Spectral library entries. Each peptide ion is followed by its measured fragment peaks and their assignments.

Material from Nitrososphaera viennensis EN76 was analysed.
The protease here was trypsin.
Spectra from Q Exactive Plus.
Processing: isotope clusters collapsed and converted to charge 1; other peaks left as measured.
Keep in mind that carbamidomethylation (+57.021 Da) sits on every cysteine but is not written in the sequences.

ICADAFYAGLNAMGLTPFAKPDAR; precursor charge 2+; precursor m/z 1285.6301
199.890;2 223.279;7
246.131;4(a2) 246.156;84(y2)
274.121;13(b2) 316.168;3(PFA internal)
320.709;3 334.140;3(DAF internal)
345.155;5(b3) 347.102;20(CAD internal)
418.139;18(CADA internal) 458.236;82(y4)
460.187;5(b4) 474.199;4
482.920;3 531.220;15(b5)
537.214;3 565.207;7
568.239;7 575.907;3
584.730;3 586.330;15(y5)
607.251;3 611.703;3
649.253;3 657.369;8(y6)
678.290;8(b6) 799.303;7
901.490;91(y8) 969.417;4(b9)
1002.539;29(y9) 1056.543;3
1082.502;5(b10) 1115.643;4
1172.641;55(y11) 1267.585;9(b12)
1277.112;6(p-NH3 2+) 1303.687;29(y12)
1304.712;5 1340.677;3
1374.719;23(y13) 1453.723;3
1488.764;56(y14) 1601.860;6(y15)
1602.844;3 1658.870;100(y16)
1670.807;3 1729.907;88(y17)
1892.967;68(y18) 2041.022;12
2325.100;12(b22) 2546.971;4
2570.228;89
Confidence: 0.99

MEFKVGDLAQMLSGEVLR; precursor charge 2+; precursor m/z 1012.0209
175.119;8(y1) 185.164;1
188.075;1 222.997;2
231.147;1 233.095;7(a2)
261.090;32(b2) 276.171;36(FK internal)
288.203;1(y2) 375.239;2(FKV internal)
387.272;2(y3) 390.144;1(b3-H2O)
408.158;13(b3) 518.232;1
536.255;5(b4) 573.338;4(y5)
617.310;8(b5-H2O) 635.322;27(b5)
660.371;11(y6) 692.345;3(b6)
708.786;1 773.453;9(y7)
807.372;5(b7) 904.496;12(y8)
920.452;2(b8) 1032.550;16(y9)
1103.586;31(y10) 1216.672;31(y11)
1250.598;2(b11) 1331.698;8(y12)
1388.722;100(y13) 1487.788;55(y14)
1615.879;6(y15) 1615.899;11
1762.953;12(y16) 2023.033;45(p)
Confidence: 0.99

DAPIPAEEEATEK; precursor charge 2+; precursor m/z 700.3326
137.818;1 141.102;1(AP-CO internal)
147.113;1(y1) 159.077;8(a2)
169.098;3(AP internal) 169.199;2
176.686;1 183.149;59(PI-CO internal)
187.072;6(b2) 211.144;19(PI internal)
212.874;1 223.472;2
254.006;1 256.129;2(a3)
266.113;3(b3-H2O) 284.124;46(b3)
298.139;3(PAE internal) 369.214;5(a4)
397.208;5(b4) 427.185;1(PAEE internal)
428.289;1 448.241;1(y4)
502.231;17(y9 2+) 556.225;2(PAEEE internal)
627.262;1(PAEEEA internal) 706.324;2(y6)
710.297;2 835.361;8(y7)
906.399;6(y8) 985.437;3(y9-H2O)
1003.457;100(y9) 1116.541;2(y10)
1213.583;1(y11)
Confidence: 0.99